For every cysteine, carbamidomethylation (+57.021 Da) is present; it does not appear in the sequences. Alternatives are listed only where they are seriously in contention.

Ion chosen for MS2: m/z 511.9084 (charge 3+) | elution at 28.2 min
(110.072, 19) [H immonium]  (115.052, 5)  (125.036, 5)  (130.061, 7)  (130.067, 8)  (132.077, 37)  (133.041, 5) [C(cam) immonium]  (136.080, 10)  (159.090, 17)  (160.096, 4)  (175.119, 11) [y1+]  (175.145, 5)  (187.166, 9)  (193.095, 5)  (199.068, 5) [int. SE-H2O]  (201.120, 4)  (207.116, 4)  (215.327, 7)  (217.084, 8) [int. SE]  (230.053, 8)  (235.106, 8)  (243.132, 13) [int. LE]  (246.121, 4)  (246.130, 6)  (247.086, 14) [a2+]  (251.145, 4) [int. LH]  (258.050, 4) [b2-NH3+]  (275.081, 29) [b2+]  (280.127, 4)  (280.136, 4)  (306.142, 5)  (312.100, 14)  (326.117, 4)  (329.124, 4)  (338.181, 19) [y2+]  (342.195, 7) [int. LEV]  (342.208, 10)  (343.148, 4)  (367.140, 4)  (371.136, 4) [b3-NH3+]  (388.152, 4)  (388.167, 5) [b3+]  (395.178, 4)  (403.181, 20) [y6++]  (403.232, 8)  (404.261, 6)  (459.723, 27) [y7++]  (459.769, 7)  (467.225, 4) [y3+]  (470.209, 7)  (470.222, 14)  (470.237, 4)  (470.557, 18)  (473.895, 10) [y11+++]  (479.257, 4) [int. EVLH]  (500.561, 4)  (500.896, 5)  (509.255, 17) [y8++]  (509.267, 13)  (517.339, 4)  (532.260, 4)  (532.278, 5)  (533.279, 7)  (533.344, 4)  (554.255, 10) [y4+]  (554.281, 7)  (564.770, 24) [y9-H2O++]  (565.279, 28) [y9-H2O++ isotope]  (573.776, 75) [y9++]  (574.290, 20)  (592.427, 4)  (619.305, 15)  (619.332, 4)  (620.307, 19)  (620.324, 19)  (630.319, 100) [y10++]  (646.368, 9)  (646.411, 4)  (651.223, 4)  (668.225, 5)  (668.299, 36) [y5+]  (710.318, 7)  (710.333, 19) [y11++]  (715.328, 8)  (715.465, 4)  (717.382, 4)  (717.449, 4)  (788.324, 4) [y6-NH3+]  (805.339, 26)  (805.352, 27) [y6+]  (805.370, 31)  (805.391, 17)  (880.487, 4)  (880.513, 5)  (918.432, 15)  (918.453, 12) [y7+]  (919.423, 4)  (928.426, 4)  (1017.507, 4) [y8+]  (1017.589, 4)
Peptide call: NCLEVLHNSEYR [firm, 99%]
Mods: only the fixed ones
Formula: C64H100N20O22S
Precursor error: -0.5 ppm
Matched intensity: 50%
Backbone bonds with an ion: 11 of 11

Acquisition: The material is from Vitis vinifera. Conditions of this sample: material: leaf apoplastic fluid; extract: apoplastic proteins, methanol/ammonium acetate precipitated, in-gel trypsin digest. Proteins were subjected to digestion with trypsin. Spectrometer: TripleTOF 6600.